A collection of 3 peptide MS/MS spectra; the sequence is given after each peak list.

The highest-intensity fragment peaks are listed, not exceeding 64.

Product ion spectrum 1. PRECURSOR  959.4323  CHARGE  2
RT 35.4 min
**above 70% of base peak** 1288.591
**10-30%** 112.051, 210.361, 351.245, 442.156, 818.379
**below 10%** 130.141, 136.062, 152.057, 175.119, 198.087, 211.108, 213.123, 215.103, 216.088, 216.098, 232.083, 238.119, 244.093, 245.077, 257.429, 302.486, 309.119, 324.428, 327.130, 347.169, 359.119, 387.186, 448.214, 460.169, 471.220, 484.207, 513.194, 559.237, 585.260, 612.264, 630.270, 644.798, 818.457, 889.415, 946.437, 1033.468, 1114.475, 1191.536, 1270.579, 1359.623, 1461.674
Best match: VDENTAPGTSGAPSWTGDR [99%]
Interpreted peaks:
- y1, 175.119
- int NT-H2O, 198.087
- b2, 215.103
- int NT, 216.098
- int EN, 244.093
- int DE, 245.077
- y3, 347.169
- int DEN, 359.119
- y4, 448.214
- int DENT, 460.169
- int PGTSGA, 471.220
- b5, 559.237
- b6-H2O, 612.264
- b6, 630.270
- y13(2+), 644.798
- y7, 818.379
- y8, 889.415
- y9, 946.437
- y10, 1033.468
- y12, 1191.536
- y13-H2O, 1270.579
- y13, 1288.591
- y14, 1359.623

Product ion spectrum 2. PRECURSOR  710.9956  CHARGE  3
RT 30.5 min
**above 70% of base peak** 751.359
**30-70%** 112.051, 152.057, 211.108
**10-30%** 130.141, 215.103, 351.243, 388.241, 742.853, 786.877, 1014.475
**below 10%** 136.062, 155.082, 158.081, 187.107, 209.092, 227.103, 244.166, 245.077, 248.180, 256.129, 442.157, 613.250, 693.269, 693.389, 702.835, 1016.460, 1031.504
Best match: VDENTAPGTSGAPSWTGDRGR [90%]
Interpreted peaks:
- int PG, 155.082
- a2, 187.107
- b2, 215.103
- int DE, 245.077
- int PGT, 256.129
- y3, 388.241
- b6-NH3, 613.250
- y14(2+), 702.835
- y15-NH3(2+), 742.853
- y15(2+), 751.359
- y16(2+), 786.877
- y9-NH3, 1014.475
- y20(2+), 1016.460
- y9, 1031.504

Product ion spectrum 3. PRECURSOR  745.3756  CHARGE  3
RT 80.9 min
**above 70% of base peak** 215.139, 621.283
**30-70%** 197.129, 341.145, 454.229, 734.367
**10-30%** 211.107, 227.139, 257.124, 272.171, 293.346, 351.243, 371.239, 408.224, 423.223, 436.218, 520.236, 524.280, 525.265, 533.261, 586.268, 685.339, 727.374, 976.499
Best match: IEEDVVVTDSGIELLTC(+45.99)VPR with an M+1 precursor [90%]
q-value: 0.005
Interpreted peaks:
- int VP, 197.129
- a2, 215.139
- y2, 272.171
- y3, 371.239
- y4, 520.236
- b5, 586.268
- y5, 621.283
- b6, 685.339
- y6, 734.367
- y8, 976.499

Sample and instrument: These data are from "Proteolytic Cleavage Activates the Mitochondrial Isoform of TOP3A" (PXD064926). The sample was sourced from Homo sapiens. Crude mitochondria, affinity pulldown of tagged C-terminal TOP3A fragment, protein-level TMT labelling of free N-termini, reduction/alkylation, trypsin digestion; nanoLC C18 60 min gradient, Q Exactive HF DDA HCD, semi-tryptic search. Sample conditions: strain: Flp-In T-REx 293; material: mitochondria; genotype: inducible expression of C-terminally tagged wild type TOP3A; time: 2 days induction; extract: affinity pulldown of TOP3A C-terminal cleavage fragment; method: N-terminal TMT labelling, semi-tryptic, Q Exactive HF. Protein digestion was performed with trypsin. The technique used to fragment the peptides was HCD.